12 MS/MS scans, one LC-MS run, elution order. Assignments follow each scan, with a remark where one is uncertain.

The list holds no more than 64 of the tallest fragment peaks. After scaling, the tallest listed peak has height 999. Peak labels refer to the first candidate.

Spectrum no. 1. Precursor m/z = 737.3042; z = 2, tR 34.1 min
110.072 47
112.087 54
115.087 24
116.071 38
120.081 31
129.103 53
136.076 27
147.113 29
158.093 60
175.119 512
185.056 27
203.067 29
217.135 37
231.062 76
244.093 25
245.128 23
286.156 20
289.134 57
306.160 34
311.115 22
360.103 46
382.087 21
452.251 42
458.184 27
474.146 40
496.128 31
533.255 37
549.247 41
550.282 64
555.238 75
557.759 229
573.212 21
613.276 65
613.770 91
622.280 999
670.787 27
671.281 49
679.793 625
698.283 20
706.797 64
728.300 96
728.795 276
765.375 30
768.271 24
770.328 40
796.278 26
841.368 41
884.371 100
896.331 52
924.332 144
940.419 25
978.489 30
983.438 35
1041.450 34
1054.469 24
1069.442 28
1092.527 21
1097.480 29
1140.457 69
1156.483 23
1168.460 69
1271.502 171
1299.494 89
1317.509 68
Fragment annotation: 175.119: y1, 306.160: y2, 550.282: y4, 765.375: y6, 978.489: y8, 1092.527: y9, 622.280: y10++, 679.793: y11++, 231.062: b2, 382.087: b3, 496.128: b4, 796.278: b7, 924.332: b8, 1168.460: b10, 1299.494: b11, 158.093: y1-NH3, 289.134: y2-NH3, 533.255: y4-NH3, 613.276: y10-H2O++, 613.770: y10-NH3++, 670.787: y11-H2O++, 671.281: y11-NH3++, 203.067: a2, 896.331: a8, 1140.457: a10, 1271.502: a11, 728.300: p-H2O++, 728.795: p-NH3++, 217.135: internal PF-CO, 245.128: internal PF, 112.087: imm R-NH3, 120.081: imm F
First choice: DDENVNSQPFMR + a sodium ion in place of a proton (+21.982 Da) (site open) (0.90)

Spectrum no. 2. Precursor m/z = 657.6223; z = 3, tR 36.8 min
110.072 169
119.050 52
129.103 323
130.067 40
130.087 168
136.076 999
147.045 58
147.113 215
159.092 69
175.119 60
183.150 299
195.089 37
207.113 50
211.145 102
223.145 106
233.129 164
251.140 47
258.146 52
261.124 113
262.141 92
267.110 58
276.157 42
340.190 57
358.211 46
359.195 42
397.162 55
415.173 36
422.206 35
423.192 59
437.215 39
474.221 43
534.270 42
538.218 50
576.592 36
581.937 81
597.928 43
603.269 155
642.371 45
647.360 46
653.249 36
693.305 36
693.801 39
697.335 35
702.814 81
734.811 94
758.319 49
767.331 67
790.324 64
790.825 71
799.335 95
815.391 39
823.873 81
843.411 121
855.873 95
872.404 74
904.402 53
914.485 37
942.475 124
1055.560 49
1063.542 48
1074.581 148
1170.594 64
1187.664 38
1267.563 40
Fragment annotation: 147.113: y1, 276.157: y2, 423.192: y3, 538.218: y4, 734.811: y12++, 799.335: y13++, 855.873: y14++, 904.402: y15++, 603.269: y15+++, 261.124: b2, 697.335: b6, 129.103: y1-H2O, 130.087: y1-NH3, 258.146: y2-H2O, 130.067: y2-NH3++, 359.195: y3-CH4SO, 474.221: y4-CH4SO, 1267.563: y11-CH4SO, 702.814: y12-CH4SO++, 767.331: y13-CH4SO++, 790.324: y13-H2O++, 790.825: y13-NH3++, 823.873: y14-CH4SO++, 872.404: y15-CH4SO++, 233.129: a2, 183.150: internal PI-CO, 195.089: internal HG, 211.145: internal PI, 267.110: internal EH, 340.190: internal PIE, 437.215: internal IEHG, 534.270: internal PIEHG, 110.072: imm H, 136.076: imm Y, 159.092: imm W
First choice: YPIEHGIVSNWDDM(+15.99)EK, carrying a sodium ion in place of a proton (+21.982 Da) at an undetermined site (0.90)

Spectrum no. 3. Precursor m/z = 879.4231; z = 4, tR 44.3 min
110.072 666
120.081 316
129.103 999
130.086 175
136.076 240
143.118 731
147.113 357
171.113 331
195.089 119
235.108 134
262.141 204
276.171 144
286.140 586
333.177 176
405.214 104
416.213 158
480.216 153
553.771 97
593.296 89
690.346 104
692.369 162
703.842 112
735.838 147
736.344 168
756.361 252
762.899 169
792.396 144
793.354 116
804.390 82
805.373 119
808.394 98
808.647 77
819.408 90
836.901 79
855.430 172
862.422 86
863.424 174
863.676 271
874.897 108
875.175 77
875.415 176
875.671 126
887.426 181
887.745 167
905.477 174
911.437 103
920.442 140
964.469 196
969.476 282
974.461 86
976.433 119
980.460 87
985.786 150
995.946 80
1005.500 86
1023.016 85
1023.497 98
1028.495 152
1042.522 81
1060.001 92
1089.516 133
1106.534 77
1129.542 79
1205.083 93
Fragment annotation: 147.113: y1, 262.141: y2, 333.177: y3, 480.216: y4, 593.296: y5, 756.361: y6, 855.430: y7, 969.476: y8, 1106.534: y9, 553.771: y9++, 735.838: y12++, 793.354: y13++, 874.897: y14++, 995.946: y16++, 1060.001: y17++, 836.901: y28++++, 171.113: b2, 286.140: b3, 690.346: b6, 805.373: b7, 976.433: b9, 1089.516: b10, 762.899: b14++, 1023.016: b18++, 1205.083: b21++, 887.426: b23+++, 920.442: b24+++, 129.103: y1-H2O, 130.086: y1-NH3, 416.213: y4-CH4SO, 905.477: y8-CH4SO, 703.842: y12-CH4SO++, 143.118: a2, 863.424: p-CH4SO++++, 875.175: p-NH3++++, 195.089: internal GH, 276.171: internal FK, 405.214: internal FKE, 110.072: imm H, 120.081: imm F, 136.076: imm Y, 736.344: y12++ M+1, 863.676: p-CH4SO++++ M+1
First choice: GIDFKEDGNILGHKLEYN(+0.98)YNSHNVYIM(+15.99)ADK (0.90); or GIDFKEDGNILGHKLEYNYN(+0.98)SHNVYIM(+15.99)ADK (0.05)
Modifications: deamidation on N18 and oxidation on M27; Monoisotopic mass: 3513.6511 Da

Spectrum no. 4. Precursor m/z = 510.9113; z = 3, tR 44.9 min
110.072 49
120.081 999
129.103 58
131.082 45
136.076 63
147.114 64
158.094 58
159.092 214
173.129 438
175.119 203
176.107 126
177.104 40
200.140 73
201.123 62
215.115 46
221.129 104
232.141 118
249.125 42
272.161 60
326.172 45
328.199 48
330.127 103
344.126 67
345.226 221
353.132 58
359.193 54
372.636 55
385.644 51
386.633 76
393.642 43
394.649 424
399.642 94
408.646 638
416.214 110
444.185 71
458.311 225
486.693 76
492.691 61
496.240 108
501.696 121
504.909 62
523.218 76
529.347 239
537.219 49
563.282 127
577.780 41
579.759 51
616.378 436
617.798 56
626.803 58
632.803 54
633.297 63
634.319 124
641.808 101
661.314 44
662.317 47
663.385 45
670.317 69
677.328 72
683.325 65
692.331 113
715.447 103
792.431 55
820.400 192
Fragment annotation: 175.119: y1, 232.141: y2, 345.226: y3, 458.311: y4, 529.347: y5, 616.378: y6, 715.447: y7, 577.780: y11++, 641.808: y12++, 692.331: y13++, 249.125: b2, 158.094: y1-NH3, 215.115: y2-NH3, 328.199: y3-NH3, 632.803: y12-H2O++, 633.297: y12-NH3++, 683.325: y13-H2O++, 221.129: a2, 504.909: p-H2O+++, 272.161: internal SAL, 120.081: imm F
First choice: FTQANSEVSALLGR with a calcium ion in place of two protons (+37.947 Da) (unlocalised) (0.90)

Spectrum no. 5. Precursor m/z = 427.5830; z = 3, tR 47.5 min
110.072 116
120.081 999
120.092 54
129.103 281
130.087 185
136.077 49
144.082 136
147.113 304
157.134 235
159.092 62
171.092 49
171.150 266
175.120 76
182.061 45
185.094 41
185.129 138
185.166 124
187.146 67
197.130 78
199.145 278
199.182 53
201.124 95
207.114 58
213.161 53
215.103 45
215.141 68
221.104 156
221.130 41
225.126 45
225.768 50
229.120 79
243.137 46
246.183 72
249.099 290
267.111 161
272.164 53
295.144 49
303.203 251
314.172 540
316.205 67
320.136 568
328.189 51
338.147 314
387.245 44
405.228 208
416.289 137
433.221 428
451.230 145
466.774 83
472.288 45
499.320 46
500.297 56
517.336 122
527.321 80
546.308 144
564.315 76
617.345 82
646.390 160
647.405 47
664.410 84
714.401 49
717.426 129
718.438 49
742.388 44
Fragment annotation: no assignments
First choice: unassigned

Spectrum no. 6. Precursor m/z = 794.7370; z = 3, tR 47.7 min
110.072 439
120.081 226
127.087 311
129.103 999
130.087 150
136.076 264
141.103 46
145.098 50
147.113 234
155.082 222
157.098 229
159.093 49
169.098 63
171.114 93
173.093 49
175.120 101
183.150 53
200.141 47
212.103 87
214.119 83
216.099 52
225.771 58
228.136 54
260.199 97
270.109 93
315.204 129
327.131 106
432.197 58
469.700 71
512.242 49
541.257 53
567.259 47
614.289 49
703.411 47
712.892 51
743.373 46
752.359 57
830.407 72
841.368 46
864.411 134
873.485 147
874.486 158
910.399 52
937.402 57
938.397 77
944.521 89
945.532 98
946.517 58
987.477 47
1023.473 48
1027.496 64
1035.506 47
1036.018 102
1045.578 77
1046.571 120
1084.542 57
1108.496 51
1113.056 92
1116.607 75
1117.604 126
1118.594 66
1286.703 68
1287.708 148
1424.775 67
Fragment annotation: 147.113: y1, 260.199: y2, 873.485: y8, 944.521: y9, 1045.578: y10, 1116.607: y11, 1286.703: y13, 157.098: b2, 214.119: b3, 130.087: y1-NH3, 129.103: a2, 127.087: internal GP-CO, 145.098: internal AT-CO, 155.082: internal GP, 171.114: internal GL, 173.093: internal AT, 200.141: internal NL-CO, 212.103: internal GPG, 216.099: internal NT, 228.136: internal NL, 270.109: internal PGD, 327.131: internal GPGD, 110.072: imm H, 120.081: imm F, 136.076: imm Y, 874.486: y8 M+1, 945.532: y9 M+1, 1117.604: y11 M+1, 1287.708: y13 M+1
First choice: GVGPGDFYYHGLATAGNTNNLIK picked at isotope +3 (0.90)
Modifications: none; Monoisotopic mass: 2378.1655 Da

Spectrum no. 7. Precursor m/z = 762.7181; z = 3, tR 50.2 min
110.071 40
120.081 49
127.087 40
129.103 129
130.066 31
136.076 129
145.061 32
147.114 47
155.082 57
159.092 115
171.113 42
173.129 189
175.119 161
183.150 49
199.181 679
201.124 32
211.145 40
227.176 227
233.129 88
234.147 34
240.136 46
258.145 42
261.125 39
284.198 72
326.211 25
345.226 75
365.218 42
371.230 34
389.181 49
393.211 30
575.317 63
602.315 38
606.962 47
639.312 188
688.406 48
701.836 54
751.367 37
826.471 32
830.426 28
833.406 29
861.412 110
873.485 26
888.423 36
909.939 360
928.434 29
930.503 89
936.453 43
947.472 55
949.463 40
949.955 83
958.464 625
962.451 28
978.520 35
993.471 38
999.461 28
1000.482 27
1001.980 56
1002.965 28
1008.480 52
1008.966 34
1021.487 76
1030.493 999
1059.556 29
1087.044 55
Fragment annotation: 175.119: y1, 345.226: y3, 575.317: y5, 688.406: y6, 873.485: y8, 930.503: y9, 701.836: y13++, 751.367: y14++, 861.412: y16++, 909.939: y17++, 958.464: y18++, 1001.980: y19++, 1030.493: y20++, 1087.044: y21++, 227.176: b2, 284.198: b3, 371.230: b4, 949.463: y18-H2O++, 949.955: y18-NH3++, 993.471: y19-NH3++, 1021.487: y20-H2O++, 199.181: a2, 127.087: internal PG-CO, 145.061: internal GS, 155.082: internal PG, 171.113: internal IG, 240.136: internal IGS-H2O, 258.145: internal IGS, 136.076: imm Y
First choice: LIGSPPGYVGYTEGGQLTEAVR, carrying a sodium ion in place of a proton (+21.982 Da) at an undetermined site (0.90)

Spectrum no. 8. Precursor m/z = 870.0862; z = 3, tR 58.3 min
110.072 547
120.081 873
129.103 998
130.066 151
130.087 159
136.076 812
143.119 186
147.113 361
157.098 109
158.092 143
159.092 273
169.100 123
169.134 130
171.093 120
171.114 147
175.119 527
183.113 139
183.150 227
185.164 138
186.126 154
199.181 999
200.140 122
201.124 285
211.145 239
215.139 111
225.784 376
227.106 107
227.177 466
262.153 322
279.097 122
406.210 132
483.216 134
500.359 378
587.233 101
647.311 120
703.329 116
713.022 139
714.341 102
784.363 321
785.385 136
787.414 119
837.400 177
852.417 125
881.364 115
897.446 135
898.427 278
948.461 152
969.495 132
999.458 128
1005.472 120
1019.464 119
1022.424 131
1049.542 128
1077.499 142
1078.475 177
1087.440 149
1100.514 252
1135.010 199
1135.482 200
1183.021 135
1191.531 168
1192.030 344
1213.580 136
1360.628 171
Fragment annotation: 175.119: y1, 262.153: y2, 784.363: y6, 898.427: y7, 999.458: y8, 1100.514: y9, 1213.580: y10, 1360.628: y11, 1077.499: y18++, 1135.010: y19++, 1191.531: y20++, 227.177: b2, 158.092: y1-NH3, 881.364: y7-NH3, 1183.021: y20-NH3++, 199.181: a2, 215.139: internal LT, 279.097: internal YD, 110.072: imm H, 120.081: imm F, 136.076: imm Y, 1192.030: y20++ M+1
First choice: IIIDSNN(+0.98)NPEHFLTTNPFYDSR (0.25); or IIIDSN(+0.98)NNPEHFLTTNPFYDSR (0.25); or IIIDSNNN(+0.98)PEHFLTTNPFYDSR (0.20); or IIIDSNNNPEHFLTTNPFYDSR picked at isotope +1 (0.10)

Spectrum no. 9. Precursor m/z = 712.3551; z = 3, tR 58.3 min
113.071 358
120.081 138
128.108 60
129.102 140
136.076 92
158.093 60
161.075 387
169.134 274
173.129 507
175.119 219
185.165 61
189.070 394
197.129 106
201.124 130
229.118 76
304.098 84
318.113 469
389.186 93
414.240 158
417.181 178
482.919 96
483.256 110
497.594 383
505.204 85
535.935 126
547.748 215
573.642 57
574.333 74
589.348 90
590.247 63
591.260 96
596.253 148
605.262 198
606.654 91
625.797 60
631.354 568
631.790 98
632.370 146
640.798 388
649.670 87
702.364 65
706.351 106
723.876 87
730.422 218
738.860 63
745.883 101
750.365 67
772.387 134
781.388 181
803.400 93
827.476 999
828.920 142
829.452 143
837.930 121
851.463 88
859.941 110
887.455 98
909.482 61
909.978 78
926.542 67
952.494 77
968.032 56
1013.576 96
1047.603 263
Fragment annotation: 175.119: y1, 574.333: y6, 631.354: y7, 730.422: y8, 827.476: y9, 414.240: y9++, 926.542: y10, 1013.576: y11, 803.400: y17++, 859.941: y18++, 909.482: y19++, 606.654: y19+++, 649.670: y20+++, 189.070: b2, 318.113: b3, 417.181: b4, 158.093: y1-NH3, 161.075: a2, 389.186: a4, 706.351: p-H2O+++, 483.256: internal PVGGAT, 909.978: y19++ M+1
First choice: GMEVIDTGAPLSVPVGGATLGR plus a potassium ion in place of a proton (+37.956 Da), site not determined (0.45); or GMEVIDTGAPISVPVGGATLGR plus a potassium ion in place of a proton (+37.956 Da), site not determined (0.45)

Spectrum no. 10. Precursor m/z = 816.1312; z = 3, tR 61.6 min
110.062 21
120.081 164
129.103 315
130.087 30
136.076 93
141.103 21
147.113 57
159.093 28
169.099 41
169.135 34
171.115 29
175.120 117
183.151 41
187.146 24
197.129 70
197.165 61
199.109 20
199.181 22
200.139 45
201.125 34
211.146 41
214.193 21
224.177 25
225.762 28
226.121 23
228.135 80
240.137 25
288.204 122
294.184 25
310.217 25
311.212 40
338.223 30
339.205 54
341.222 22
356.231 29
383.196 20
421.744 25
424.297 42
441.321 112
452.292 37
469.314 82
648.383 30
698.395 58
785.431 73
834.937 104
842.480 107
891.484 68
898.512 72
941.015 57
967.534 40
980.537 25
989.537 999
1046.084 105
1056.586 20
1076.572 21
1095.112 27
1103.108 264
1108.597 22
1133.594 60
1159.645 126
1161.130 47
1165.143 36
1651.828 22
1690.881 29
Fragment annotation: no assignments
First choice: no reliable match

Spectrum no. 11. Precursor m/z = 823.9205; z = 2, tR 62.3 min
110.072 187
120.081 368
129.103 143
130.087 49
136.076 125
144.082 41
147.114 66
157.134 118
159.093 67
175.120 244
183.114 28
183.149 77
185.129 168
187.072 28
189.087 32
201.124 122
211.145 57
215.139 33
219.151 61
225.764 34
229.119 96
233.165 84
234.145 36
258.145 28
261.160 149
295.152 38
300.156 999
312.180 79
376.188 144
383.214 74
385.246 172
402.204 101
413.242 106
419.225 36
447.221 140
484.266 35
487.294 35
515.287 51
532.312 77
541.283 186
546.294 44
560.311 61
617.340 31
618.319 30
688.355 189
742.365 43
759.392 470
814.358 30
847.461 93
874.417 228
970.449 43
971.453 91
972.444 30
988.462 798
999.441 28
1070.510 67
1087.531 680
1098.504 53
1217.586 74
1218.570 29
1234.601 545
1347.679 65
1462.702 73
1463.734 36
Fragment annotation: 175.120: y1, 312.180: y2, 383.214: y3, 484.266: y4, 541.283: y5, 688.355: y6, 759.392: y7, 874.417: y8, 988.462: y9, 1087.531: y10, 1234.601: y11, 1347.679: y12, 1462.702: y13, 185.129: b2, 300.156: b3, 413.242: b4, 560.311: b5, 295.152: y2-NH3, 742.365: y7-NH3, 970.449: y9-H2O, 1070.510: y10-NH3, 1217.586: y11-NH3, 157.134: a2, 385.246: a4, 532.312: a5, 187.072: internal AD, 201.124: internal DL-CO, 229.119: internal DL, 233.165: internal LF-CO, 261.160: internal LF, 376.188: internal DLF, 110.072: imm H, 120.081: imm F
First choice: LADLFVNDAFGTAHR (0.99)
Modifications: none; Monoisotopic mass: 1645.8213 Da

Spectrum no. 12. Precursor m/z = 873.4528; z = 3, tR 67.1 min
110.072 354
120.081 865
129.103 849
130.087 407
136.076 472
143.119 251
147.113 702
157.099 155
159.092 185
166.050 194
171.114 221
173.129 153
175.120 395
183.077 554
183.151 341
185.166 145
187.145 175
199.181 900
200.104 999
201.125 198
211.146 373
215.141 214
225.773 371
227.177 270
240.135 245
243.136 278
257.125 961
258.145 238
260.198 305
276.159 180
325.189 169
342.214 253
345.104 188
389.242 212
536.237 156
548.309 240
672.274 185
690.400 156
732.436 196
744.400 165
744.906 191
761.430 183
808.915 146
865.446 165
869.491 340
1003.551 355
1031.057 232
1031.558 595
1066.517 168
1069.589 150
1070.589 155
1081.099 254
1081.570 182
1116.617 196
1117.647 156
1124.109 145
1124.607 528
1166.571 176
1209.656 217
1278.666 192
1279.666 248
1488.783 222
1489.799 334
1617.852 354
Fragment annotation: 147.113: y1, 548.309: y5, 732.436: y7, 869.491: y8, 1069.589: y10, 744.400: y14++, 808.915: y15++, 865.446: y16++, 1081.570: y20++, 227.177: b2, 129.103: y1-H2O, 130.087: y1-NH3, 258.145: y2-NH3, 199.181: a2, 345.104: internal NDN(+0.98), 110.072: imm H, 120.081: imm F, 744.906: y14++ M+1, 1070.589: y10 M+1
First choice: IINDN(+0.98)FGIIEGLM(+15.99)TTVHAITATQK picked at isotope +1 (0.75); or IIN(+0.98)DNFGIIEGLM(+15.99)TTVHAITATQK picked at isotope +1 (0.10)

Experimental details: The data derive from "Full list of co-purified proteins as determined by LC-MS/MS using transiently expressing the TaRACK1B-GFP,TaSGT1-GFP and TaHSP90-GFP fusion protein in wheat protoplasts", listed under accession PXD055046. The sample under study is from Triticum aestivum. GFP-tagged wheat proteins TaRACK1B, TaSGT1 and TaHSP90 were transiently expressed in wheat protoplasts and immunoprecipitated to identify their co-purifying interacting proteins by LC-MS/MS. Each run holds the pull-down of one bait protein. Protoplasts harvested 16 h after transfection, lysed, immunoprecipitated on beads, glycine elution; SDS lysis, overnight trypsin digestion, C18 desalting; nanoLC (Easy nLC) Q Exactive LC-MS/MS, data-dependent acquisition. Sample details: material: protoplasts; genotype: transient expression of TaSGT1-GFP; treatment: bait TaSGT1-GFP; time: 16 h after transfection; extract: immunoprecipitation eluate. Enzyme used for proteolysis: trypsin. Fragmentation mode: HCD.